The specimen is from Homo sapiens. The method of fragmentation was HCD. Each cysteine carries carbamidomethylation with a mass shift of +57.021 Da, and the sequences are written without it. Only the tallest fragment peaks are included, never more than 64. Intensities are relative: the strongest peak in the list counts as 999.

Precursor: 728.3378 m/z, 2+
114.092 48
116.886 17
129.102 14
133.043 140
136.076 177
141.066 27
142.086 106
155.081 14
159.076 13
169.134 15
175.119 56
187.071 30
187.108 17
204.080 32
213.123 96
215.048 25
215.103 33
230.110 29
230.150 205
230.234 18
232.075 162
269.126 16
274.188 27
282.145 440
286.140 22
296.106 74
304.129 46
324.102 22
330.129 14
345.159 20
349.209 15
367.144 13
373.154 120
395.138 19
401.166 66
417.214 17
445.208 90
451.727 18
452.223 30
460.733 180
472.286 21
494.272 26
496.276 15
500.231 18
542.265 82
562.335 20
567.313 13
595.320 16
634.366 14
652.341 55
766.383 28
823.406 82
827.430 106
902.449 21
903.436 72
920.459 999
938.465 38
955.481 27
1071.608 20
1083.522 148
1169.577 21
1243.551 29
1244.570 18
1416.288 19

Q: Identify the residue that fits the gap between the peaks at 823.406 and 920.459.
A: The peaks are 97.053 apart, matching proline (P) with residue mass 97.053.

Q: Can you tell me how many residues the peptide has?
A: 13 amino acid residues.

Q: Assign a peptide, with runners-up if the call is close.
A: [+42.0106]-VACYPGNGTGYVR
Assignment confidence: 0.99
Runners-up: none found

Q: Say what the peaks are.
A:
| m/z | ion |
|---|---|
| 114.092 | a1 |
| 133.043 | C(cam) immonium |
| 136.076 | Y immonium |
| 141.066 | internal GT-H2O |
| 142.086 | b1 |
| 155.081 | internal PG |
| 159.076 | internal GT |
| 175.119 | y1 |
| 204.080 | internal AC-CO |
| 213.123 | b2 |
| 232.075 | internal AC |
| 269.126 | internal PGN |
| 274.188 | y2 |
| 296.106 | internal CY-CO |
| 324.102 | internal CY |
| 345.159 | a3 |
| 373.154 | b3 |
| 395.138 | internal ACY |
| 451.727 | y9-H2O²⁺ |
| 452.223 | y9-NH3²⁺ |
| 460.733 | y9²⁺ |
| 494.272 | y4 |
| 542.265 | y10²⁺ |
| 595.320 | y5 |
| 652.341 | y6 |
| 766.383 | y7 |
| 823.406 | y8 |
| 902.449 | y9-H2O |
| 903.436 | y9-NH3 |
| 920.459 | y9 |
| 1083.522 | y10 |
| 1243.551 | y11 |

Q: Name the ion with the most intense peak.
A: m/z 920.459 represents y9, namely the last 9 residues (PGNGTGYVR), charge 1+.